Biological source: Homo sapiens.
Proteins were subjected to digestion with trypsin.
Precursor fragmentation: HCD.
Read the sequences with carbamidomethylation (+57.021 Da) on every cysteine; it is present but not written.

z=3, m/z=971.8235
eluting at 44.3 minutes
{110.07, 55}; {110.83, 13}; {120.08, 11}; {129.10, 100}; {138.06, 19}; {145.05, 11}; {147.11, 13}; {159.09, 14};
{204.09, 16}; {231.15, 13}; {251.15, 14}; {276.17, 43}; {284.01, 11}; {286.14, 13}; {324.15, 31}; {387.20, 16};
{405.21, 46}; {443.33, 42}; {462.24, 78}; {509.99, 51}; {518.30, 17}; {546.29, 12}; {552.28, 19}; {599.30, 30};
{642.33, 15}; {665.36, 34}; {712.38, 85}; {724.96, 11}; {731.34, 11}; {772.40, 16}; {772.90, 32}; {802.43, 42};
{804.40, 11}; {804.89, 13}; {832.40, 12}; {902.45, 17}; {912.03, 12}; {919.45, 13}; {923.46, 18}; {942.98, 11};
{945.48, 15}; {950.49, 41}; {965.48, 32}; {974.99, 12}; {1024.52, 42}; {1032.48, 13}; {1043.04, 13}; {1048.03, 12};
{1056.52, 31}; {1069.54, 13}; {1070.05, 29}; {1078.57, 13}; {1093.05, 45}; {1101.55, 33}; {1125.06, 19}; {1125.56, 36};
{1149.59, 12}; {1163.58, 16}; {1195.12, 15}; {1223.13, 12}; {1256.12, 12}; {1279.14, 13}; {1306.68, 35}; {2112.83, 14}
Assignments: y1 +K at 147.11; y3 +WE at 462.24; y4 +H at 599.30; y5 +I at 712.38; y13^2 at 804.40; y16^2 +LLD at 974.99; y17^2 +Y at 1056.52; y18^2 +H at 1125.06; b2 +FK at 276.17; b3 +E at 405.21; b4 +F at 552.28; b5 +I at 665.36; b6 +H at 802.43; b7 +Y at 965.48; b8 +L at 1078.57; b10 +LD at 1306.68; b18^2 at 1101.55; y1-H2O at 129.10; y10-CH4SO at 1163.58; y17-CH4SO^2 at 1024.52; b3-H2O at 387.20; b18-NH3^2 at 1093.05; b19-NH3^2 at 1149.59; precursor-CH4SO^3 at 950.49; internal IH at 251.15; internal HW at 324.15; internal KEFI at 518.30; immonium H at 110.07; immonium F at 120.08; immonium W at 159.09; y13^2 13C at 804.89; y18^2 13C at 1125.56
Best hit: FKEFIHYLLDSHRPVGM(+15.99)DIHWEK
Conf.: 0.99
Modified residues: oxidation on M17 | Elemental formula: C136H197N35O35S | Theoretical neutral mass: 2912.4432 Da | Precursor error: +1.9 ppm | Explained intensity: 66% | Protein: Carbohydrate sulfotransferase 9 (CHST9, Q7L1S5) | Protein's organism: Homo sapiens | Observed mass: 2912.449 Da | Order not shown by the fragments: F1-K2, L9-D10, S11-D18, W21-E22